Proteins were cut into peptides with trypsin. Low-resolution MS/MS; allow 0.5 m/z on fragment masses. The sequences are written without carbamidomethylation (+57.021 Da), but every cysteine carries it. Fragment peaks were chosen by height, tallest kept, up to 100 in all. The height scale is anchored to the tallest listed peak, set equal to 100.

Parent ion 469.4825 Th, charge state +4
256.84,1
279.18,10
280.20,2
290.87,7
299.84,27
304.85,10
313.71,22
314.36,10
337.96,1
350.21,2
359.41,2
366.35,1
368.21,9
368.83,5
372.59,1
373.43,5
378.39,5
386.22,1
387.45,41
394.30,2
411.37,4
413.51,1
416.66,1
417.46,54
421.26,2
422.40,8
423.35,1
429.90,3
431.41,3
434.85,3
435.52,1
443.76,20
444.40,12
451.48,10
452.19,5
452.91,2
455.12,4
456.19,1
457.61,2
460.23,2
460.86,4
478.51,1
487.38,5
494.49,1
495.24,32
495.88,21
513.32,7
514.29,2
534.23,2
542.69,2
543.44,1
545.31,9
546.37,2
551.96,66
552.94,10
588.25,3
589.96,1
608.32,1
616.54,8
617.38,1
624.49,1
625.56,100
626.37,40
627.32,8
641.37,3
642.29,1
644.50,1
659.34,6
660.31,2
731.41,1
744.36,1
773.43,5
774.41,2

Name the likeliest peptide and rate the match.
GRPDSLFLSDISMSGHR
ID confidence: near certain, 99%
Could also be: nothing close

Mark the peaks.
313.71 → b6 2+
387.45 → b7 2+
417.46 → y11 3+
443.76 → b8 2+
495.24 → y9 2+
513.32 → b5
514.29 → b5 iso1
551.96 → y10 2+
625.56 → y11 2+
773.43 → b7
774.41 → b7 iso1

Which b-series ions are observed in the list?
b5, b6, b7 and b8.

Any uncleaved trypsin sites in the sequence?
Missed cleavages: none.

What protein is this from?
Phosphate acetyltransferase (CHLRE_17g699000v5, A0A2K3CNT9), residues 62 to 78.